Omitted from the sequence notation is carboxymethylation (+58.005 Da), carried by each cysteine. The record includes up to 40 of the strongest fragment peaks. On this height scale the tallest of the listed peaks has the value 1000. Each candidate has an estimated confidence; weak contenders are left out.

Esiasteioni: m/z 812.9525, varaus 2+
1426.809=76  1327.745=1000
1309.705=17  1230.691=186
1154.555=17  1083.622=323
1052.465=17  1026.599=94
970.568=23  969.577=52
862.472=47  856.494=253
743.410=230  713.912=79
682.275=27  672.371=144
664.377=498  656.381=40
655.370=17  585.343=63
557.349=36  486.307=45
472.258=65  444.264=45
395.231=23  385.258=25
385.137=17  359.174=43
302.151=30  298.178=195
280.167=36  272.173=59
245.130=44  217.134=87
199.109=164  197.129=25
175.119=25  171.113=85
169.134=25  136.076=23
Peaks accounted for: 175.119 = y1, 272.173 = y2, 385.258 = y3, 486.307 = y4, 672.371 = y6, 743.410 = y7, 856.494 = y8, 969.577 = y9, 1026.599 = y10, 1083.622 = y11, 1230.691 = y12, 1327.745 = y13, 664.377 = y13^2, 1426.809 = y14, 713.912 = y14^2, 199.109 = b2, 298.178 = b3, 395.231 = b4, 655.370 = y13-18^2, 280.167 = b3-18, 171.113 = a2, 169.134 = int. PV-28, 197.129 = int. PV, 217.134 = int. PF-28, 245.130 = int. PF, 302.151 = int. PFG, 359.174 = int. PFGG, 472.258 = int. PFGGL, 585.343 = int. PFGGLL
Match: TPVPFGGLLAGETLPR
How sure: 99%
PTMs: none
Molecular formula: C75H121N19O21
Calculated mass: 1623.8984 Da
Explained intensity: 93%
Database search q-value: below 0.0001
Stretches of unproven order: T1-P2, G11-E12

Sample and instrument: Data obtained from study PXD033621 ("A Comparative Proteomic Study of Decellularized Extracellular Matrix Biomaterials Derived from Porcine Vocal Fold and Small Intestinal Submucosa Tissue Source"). The material is from Sus scrofa. Sample conditions: material: vocal fold; treatment: decellularized. Digest: trypsin. Measurements were performed with Orbitrap Fusion as the instrument.